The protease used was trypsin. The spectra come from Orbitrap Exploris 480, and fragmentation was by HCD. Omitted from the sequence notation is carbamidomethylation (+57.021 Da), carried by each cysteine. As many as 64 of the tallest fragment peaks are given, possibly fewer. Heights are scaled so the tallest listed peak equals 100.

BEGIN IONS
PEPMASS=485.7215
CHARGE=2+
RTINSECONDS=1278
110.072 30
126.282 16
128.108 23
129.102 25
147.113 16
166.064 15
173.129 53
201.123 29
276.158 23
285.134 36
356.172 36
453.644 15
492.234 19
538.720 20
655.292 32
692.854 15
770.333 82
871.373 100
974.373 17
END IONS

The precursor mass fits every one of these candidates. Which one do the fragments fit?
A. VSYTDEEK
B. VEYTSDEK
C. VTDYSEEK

C: VTDYSEEK. The b and y ions that match come to 3 for A, 3 for B and 7 for C.

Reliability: 0.99
Identified fragments: 129.10 [y1-H2O], 147.11 [y1], 173.13 [a2], 201.12 [b2], 276.16 [y2], 492.23 [y4], 655.29 [y5], 770.33 [y6], 871.37 [y7]